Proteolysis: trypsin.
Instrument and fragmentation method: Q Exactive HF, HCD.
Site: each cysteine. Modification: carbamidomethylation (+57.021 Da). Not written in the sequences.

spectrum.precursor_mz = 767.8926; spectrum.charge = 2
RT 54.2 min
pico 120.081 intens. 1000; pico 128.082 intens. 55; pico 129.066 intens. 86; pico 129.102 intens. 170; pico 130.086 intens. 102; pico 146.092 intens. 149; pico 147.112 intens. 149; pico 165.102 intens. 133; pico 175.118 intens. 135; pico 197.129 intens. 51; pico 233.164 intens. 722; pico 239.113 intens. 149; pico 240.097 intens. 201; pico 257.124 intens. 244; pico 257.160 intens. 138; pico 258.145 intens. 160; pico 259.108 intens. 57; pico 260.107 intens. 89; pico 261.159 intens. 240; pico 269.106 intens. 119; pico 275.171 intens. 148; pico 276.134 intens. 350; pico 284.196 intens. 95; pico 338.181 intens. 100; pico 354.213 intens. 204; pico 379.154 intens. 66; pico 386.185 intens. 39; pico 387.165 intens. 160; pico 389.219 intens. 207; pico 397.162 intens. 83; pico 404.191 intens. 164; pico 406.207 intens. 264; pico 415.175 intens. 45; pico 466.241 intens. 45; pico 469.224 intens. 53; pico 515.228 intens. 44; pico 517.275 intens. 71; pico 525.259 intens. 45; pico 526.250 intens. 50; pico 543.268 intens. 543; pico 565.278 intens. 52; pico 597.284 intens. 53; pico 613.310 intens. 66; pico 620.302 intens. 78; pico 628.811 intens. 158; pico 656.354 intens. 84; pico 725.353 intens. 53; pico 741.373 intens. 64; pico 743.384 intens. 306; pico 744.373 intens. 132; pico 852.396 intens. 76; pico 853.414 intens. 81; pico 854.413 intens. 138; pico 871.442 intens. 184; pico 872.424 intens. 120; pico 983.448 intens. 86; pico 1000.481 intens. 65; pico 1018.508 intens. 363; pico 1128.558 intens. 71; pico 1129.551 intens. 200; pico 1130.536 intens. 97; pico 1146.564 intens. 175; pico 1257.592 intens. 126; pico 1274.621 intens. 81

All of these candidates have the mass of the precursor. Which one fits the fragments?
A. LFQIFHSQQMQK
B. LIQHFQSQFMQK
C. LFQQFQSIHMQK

Option C, LFQQFQSIHMQK.

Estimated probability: 0.99
Explained peaks:
- 120.081: Imm-F
- 233.164: a2
- 543.268: y4
- 1018.508: y8
- 276.134: int. FQ
- 743.384: y6
- 406.207: y3
- 257.124: int. QQ
- 261.159: b2
- 389.219: b3
- 1129.551: y9-NH3
- 871.442: y7
- 1146.564: y9
- 129.102: y1-H2O
- 404.191: int. FQQ
- 258.145: y2-NH3
- 628.811: y10-H2O++
- 147.112: y1
- 275.171: y2
- 854.413: y7-NH3
- 257.160: y2-H2O
- 1257.592: y10-NH3
- 269.106: int. HM
- 130.086: y1-NH3
- 338.181: int. SIH
- 260.107: int. MQ
- 656.354: y5
- 397.162: int. HMQ
- 1274.621: y10
- 517.275: b4
- 1128.558: y9-H2O
- 469.224: int. SIHM
- 565.278: y9-NH3++
- 525.259: y4-H2O
- 466.241: int. QSIH